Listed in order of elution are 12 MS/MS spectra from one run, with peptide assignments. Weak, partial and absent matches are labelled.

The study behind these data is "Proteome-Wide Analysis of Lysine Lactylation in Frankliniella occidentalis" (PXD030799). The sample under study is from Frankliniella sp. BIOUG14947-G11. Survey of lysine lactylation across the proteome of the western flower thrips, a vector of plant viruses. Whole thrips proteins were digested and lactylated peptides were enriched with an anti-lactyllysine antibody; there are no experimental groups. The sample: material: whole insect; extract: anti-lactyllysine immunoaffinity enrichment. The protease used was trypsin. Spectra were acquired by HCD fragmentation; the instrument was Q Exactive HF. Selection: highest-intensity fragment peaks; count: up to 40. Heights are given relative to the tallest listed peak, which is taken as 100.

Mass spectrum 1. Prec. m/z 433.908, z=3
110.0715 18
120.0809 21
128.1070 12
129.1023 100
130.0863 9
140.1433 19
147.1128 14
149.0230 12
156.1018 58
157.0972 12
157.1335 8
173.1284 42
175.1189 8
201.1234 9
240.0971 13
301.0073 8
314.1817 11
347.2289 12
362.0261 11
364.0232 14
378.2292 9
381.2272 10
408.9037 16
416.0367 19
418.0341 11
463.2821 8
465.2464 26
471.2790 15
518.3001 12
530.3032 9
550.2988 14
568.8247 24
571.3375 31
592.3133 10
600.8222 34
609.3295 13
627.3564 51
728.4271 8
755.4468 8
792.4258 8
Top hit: VTAVHK(lac)ANIM(ox)K
Assignment confidence: 0.90
Alternatives: nothing close
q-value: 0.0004
Precursor neutral mass: 1298.702 Da
Order not fixed by the main ion series: A3-V4, A7-M10
Explained peaks:
110.0715	imm(H)
129.1023	y(1)-H2O+
130.0863	y(1)-NH3+
147.1128	y(1)+
173.1284	a(2)+
201.1234	b(2)+
465.2464	y(7)++
518.3001	y(9)-CH4SO++
550.2988	y(9)++
568.8247	y(10)-CH4SO++
592.3133	y(5)+
600.8222	y(10)++
728.4271	y(6)-CH4SO+
792.4258	y(6)+

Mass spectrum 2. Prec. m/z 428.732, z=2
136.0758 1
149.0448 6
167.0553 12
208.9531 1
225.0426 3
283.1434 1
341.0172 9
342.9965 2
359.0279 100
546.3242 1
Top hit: YFAAGK(lac)K
Assignment confidence: 0.30
Alternatives: YFAAGKK(lac), probability 0.05
Precursor neutral mass: 855.449 Da
Explained peaks, assuming the first:
136.0758	imm(Y)
283.1434	a(2)+
546.3242	y(5)+

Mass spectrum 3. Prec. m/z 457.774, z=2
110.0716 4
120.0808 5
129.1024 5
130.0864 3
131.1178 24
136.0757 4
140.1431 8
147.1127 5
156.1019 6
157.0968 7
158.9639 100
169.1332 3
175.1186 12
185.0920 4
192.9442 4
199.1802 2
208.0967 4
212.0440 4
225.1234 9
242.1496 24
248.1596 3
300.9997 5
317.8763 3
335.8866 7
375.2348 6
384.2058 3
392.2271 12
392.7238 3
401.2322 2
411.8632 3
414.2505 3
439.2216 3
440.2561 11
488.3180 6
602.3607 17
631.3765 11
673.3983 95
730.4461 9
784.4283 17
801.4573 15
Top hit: LQANLK(lac)R
Assignment confidence: 0.75
Alternatives: nothing close
Precursor neutral mass: 913.533 Da
Explained peaks:
175.1186	y(1)+
225.1234	b(2)-NH3+
242.1496	b(2)+
375.2348	y(2)+
401.2322	y(6)++
488.3180	y(3)+
602.3607	y(4)+
673.3983	y(5)+
784.4283	y(6)-NH3+
801.4573	y(6)+

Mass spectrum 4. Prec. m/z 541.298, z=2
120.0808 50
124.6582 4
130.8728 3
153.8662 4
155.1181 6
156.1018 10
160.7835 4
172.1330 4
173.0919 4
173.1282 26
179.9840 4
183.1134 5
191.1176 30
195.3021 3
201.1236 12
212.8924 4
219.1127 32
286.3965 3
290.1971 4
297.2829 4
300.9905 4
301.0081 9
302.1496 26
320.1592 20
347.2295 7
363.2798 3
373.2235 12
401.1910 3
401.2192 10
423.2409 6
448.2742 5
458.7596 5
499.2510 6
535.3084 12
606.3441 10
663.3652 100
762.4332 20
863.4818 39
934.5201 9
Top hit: FATVGASTK(lac)K
Assignment confidence: 0.75
Alternatives: FATVGASTKK(lac), probability 0.10
Precursor neutral mass: 1080.581 Da
Explained peaks, assuming the first:
120.0808	imm(F)
173.0919	internal-AT
173.1282	internal-TV-CO
183.1134	internal-TV-H2O
191.1176	a(2)+
201.1236	internal-TV
219.1127	b(2)+
302.1496	b(3)-H2O+
320.1592	b(3)+
347.2295	y(2)+
401.2192	b(4)-H2O+
423.2409	y(8)-H2O++
448.2742	y(3)+
458.7596	y(9)-H2O++
535.3084	y(4)+
606.3441	y(5)+
663.3652	y(6)+
762.4332	y(7)+
863.4818	y(8)+
934.5201	y(9)+

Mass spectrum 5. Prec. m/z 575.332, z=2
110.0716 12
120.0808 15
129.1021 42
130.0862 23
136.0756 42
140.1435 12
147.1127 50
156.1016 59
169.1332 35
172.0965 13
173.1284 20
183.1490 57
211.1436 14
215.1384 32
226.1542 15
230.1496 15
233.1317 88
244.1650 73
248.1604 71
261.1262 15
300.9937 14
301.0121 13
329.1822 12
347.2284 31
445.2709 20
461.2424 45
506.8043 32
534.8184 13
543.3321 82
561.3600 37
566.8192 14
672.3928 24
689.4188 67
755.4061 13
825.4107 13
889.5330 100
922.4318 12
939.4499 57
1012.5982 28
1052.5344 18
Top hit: M(ox)LK(lac)QTLVTK
Assignment confidence: 0.90
Alternatives: nothing close
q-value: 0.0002
Precursor neutral mass: 1148.649 Da
Order not fixed by the main ion series: M1-L2, T5-L6
Explained peaks:
129.1021	y(1)-H2O+
130.0862	y(1)-NH3+
147.1127	y(1)+
215.1384	internal-TL
230.1496	y(2)-H2O+
233.1317	a(2)+
248.1604	y(2)+
261.1262	b(2)+
329.1822	internal-K(lac)Q
347.2284	y(3)+
445.2709	y(7)++
461.2424	b(3)+
543.3321	precursor-CH4SO++
561.3600	y(5)+
566.8192	precursor-NH3++
672.3928	y(6)-NH3+
689.4188	y(6)+
889.5330	y(7)+

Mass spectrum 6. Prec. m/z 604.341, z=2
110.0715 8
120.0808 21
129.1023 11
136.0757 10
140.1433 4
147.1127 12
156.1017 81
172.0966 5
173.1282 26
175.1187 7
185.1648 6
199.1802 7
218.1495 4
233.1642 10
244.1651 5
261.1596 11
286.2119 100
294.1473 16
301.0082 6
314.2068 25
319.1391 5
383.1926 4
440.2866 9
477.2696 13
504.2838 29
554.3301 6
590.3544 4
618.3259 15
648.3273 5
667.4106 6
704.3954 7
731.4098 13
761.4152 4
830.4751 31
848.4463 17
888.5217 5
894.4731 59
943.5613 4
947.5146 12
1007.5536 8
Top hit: K(lac)IYLNPIM(ox)K
Assignment confidence: 0.90
Alternatives: nothing close
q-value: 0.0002
Precursor neutral mass: 1206.667 Da
Order not fixed by the main ion series: P6-I7
Explained peaks:
129.1023	y(1)-H2O+
136.0757	imm(Y)
147.1127	y(1)+
173.1282	a(1)+
286.2119	a(2)+
294.1473	y(2)+
314.2068	b(2)+
440.2866	y(4)-CH4SO+
477.2696	b(3)+
504.2838	y(4)+
554.3301	y(5)-CH4SO+
590.3544	b(4)+
618.3259	y(5)+
667.4106	y(6)-CH4SO+
704.3954	b(5)+
731.4098	y(6)+
830.4751	y(7)-CH4SO+
894.4731	y(7)+
943.5613	y(8)-CH4SO+
1007.5536	y(8)+

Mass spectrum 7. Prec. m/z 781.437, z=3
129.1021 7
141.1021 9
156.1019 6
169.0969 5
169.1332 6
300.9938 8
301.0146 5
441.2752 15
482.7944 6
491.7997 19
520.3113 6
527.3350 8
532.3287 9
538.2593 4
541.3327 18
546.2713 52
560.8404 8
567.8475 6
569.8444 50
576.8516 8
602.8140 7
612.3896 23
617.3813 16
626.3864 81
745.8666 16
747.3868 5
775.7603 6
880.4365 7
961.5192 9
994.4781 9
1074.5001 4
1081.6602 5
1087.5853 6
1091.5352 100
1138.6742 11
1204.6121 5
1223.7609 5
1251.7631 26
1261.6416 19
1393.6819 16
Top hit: no peptide assigned
Precursor neutral mass: 2341.289 Da

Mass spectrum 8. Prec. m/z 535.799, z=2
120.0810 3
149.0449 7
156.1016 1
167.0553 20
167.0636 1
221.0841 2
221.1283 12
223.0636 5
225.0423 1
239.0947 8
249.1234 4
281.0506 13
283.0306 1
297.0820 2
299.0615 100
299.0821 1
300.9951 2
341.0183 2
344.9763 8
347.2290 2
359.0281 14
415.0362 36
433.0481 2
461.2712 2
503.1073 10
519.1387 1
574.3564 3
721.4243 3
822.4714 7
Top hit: TFTFLNK(lac)K
Assignment confidence: 0.35
Alternatives: TFTFLNKK(lac), probability 0.05
Precursor neutral mass: 1069.583 Da
Explained peaks, assuming the first:
120.0810	imm(F)
221.1283	a(2)+
249.1234	b(2)+
347.2290	y(2)+
461.2712	y(3)+
574.3564	y(4)+
721.4243	y(5)+
822.4714	y(6)+

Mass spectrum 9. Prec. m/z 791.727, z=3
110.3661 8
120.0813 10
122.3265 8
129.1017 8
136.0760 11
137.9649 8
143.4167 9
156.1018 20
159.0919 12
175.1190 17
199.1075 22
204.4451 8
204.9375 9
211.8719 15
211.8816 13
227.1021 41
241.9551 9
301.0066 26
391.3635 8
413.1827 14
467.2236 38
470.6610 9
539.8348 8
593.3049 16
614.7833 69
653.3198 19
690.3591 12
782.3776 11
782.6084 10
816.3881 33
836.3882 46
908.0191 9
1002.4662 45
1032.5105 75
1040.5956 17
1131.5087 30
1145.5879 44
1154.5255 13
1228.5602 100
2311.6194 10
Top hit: DQVLHNEPVIPEWYYK(cm)ER
Assignment confidence: 0.40
Alternatives: nothing close
Precursor neutral mass: 2372.159 Da
Explained peaks:
136.0760	imm(Y)
159.0919	imm(W)
175.1190	y(1)+
199.1075	internal-EP-CO
227.1021	internal-EP
413.1827	internal-PEW
467.2236	b(8)++
593.3049	b(5)+
614.7833	y(8)++
653.3198	y(4)+
816.3881	y(5)+
836.3882	b(7)+
1002.4662	y(6)+
1032.5105	b(9)+
1131.5087	y(7)+
1145.5879	b(10)+
1228.5602	y(8)+

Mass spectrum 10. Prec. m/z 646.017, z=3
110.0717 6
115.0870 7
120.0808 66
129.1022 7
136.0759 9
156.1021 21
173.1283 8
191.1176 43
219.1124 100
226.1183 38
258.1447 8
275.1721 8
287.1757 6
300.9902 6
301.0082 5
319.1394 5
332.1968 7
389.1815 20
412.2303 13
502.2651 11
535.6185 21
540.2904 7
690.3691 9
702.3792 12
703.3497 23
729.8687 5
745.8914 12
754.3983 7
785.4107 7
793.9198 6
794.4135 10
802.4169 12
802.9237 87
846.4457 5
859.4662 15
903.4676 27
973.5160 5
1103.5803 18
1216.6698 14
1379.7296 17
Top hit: FALPQYLK(lac)TVYQHQK
Assignment confidence: 0.90
Alternatives: nothing close
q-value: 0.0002
Precursor neutral mass: 1935.029 Da
Order not fixed by the main ion series: F1-A2, Q14-K15
Explained peaks:
110.0717	imm(H)
120.0808	imm(F)
129.1022	y(1)-H2O+
136.0759	imm(Y)
191.1176	a(2)+
219.1124	b(2)+
226.1183	internal-PQ
258.1447	y(2)-NH3+
275.1721	y(2)+
332.1968	b(3)+
389.1815	internal-PQY
412.2303	y(3)+
502.2651	internal-LPQY
535.6185	y(12)+++
540.2904	y(4)+
690.3691	y(10)++
702.3792	internal-PQYLK(lac)
703.3497	y(5)+
745.8914	y(11)-NH3++
754.3983	y(11)++
793.9198	y(12)-H2O++
794.4135	y(12)-NH3++
802.4169	y(6)+
802.9237	y(12)++
859.4662	y(13)++
903.4676	y(7)+
1103.5803	y(8)+
1216.6698	y(9)+
1379.7296	y(10)+

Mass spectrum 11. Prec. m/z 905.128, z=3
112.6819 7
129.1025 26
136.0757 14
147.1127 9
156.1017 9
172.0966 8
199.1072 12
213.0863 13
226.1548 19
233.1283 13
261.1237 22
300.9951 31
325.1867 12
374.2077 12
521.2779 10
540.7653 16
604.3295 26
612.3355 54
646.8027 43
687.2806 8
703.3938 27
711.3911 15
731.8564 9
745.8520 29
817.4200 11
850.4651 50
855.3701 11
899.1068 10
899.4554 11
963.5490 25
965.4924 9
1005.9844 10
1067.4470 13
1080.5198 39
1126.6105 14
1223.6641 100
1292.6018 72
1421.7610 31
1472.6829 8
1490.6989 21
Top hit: PKPAPK(hib)EEDPDPTPYLFVSLEQK at M+2
Assignment confidence: 0.40
Alternatives: nothing close
Precursor neutral mass: 2712.362 Da (M+2 peak)
Explained peaks:
129.1025	y(1)-H2O+
136.0757	imm(Y)
147.1127	y(1)+
199.1072	internal-PT
213.0863	internal-DP
226.1548	b(2)+
233.1283	internal-PY-CO
261.1237	internal-PY
374.2077	internal-PYL
521.2779	internal-PYLF
604.3295	y(5)+
612.3355	y(10)++
703.3938	y(6)+
711.3911	y(12)++
817.4200	y(14)++
850.4651	y(7)+
963.5490	y(8)+
1126.6105	y(9)+
1223.6641	y(10)+
1421.7610	y(12)+

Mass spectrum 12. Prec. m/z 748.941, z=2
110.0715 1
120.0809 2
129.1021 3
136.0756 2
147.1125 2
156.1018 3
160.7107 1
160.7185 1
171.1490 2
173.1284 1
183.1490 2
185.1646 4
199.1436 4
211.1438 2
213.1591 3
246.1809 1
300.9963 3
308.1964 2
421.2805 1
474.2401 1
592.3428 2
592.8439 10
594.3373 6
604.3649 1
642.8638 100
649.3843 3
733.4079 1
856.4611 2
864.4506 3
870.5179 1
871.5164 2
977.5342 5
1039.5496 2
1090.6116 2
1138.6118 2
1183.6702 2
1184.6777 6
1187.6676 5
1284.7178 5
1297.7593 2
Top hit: IVPPILMETGK(lac)VK
Assignment confidence: 0.85
Alternatives: nothing close
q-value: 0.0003
Precursor neutral mass: 1495.867 Da
Order not fixed by the main ion series: I1-V2, T9-K11
Explained peaks:
129.1021	y(1)-H2O+
147.1125	y(1)+
183.1490	internal-PI-CO
185.1646	a(2)+
211.1438	internal-PI
213.1591	b(2)+
246.1809	y(2)+
308.1964	internal-PPI
421.2805	internal-PPIL
594.3373	y(10)++
604.3649	y(5)+
642.8638	y(11)++
733.4079	y(6)+
864.4506	y(7)+
977.5342	y(8)+
1090.6116	y(9)+
1187.6676	y(10)+
1284.7178	y(11)+